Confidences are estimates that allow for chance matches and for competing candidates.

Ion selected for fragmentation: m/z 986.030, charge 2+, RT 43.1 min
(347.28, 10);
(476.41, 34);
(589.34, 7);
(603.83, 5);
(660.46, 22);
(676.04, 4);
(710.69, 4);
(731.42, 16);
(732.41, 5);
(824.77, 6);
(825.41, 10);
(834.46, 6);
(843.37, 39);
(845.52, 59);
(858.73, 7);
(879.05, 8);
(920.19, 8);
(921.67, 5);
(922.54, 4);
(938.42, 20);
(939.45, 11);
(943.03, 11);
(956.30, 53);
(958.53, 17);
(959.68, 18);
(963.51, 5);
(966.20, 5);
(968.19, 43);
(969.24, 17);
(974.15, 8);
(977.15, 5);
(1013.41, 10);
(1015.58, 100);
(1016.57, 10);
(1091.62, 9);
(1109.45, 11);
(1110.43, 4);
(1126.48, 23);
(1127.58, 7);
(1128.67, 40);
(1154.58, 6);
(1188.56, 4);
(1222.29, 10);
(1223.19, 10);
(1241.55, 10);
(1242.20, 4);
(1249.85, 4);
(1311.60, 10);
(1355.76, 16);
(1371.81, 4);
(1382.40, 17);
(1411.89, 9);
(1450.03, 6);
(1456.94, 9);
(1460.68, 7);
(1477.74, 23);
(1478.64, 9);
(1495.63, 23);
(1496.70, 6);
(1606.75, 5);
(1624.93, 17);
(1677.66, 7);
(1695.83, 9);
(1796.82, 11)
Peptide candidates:
1. DVATQTNLLGLNAAIEATR (prob. 99%)
Mods: none; Chemical formula: C83H143N25O30; Matched intensity: 72%; Bond coverage: 15 of 18; Precursor neutral mass: 1970.045 Da; Residues whose order the peaks leave open: D1-V2, A3-Q5
Fragment assignments:
- y3, 347.28
- y4, 476.41
- y5, 589.34
- y6, 660.46
- y7, 731.42
- y7 iso1, 732.41
- b8-H2O, 825.41
- y16-H2O++, 834.46
- b8, 843.37
- y8, 845.52
- y17++, 879.05
- b9-H2O, 938.42
- b9, 956.30
- y9, 958.53
- precursor-H2O++, 977.15
- b10, 1013.41
- y10, 1015.58
- y10 iso1, 1016.57
- b11-NH3, 1109.45
- b11-NH3 iso1, 1110.43
- b11, 1126.48
- b11 iso1, 1127.58
- y11, 1128.67
- y12, 1241.55
- b13, 1311.60
- y13, 1355.76
- y14, 1456.94
- b15-H2O, 1477.74
- b15-H2O iso1, 1478.64
- b15, 1495.63
- b15 iso1, 1496.70
- b16-H2O, 1606.75
- b16, 1624.93
- b17, 1695.83
- b18, 1796.82

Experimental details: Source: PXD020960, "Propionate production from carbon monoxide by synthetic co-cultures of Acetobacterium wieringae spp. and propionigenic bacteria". Organisms in this study: Acetobacterium wieringae and Anaerotignum neopropionicum DSM 3847. Conditions of this sample: strain: Acetobacterium wieringae strain JM + Anaerotignum neopropionicum DSM 3847; material: cell pellet; treatment: carbon monoxide with 20 mM acetate; medium: basal medium with 1 mM formate, 0.1 g/L yeast extract, 20 mM acetate, CO/N2/CO2 (50:30:20) headspace; time: day 15; extract: SDS lysate, in-gel trypsin digest; fraction: gel slice 2. Cleavage enzyme: trypsin. Data were collected with CID fragmentation on LTQ Orbitrap. Fragment masses are of low resolution, good to about 0.5 m/z.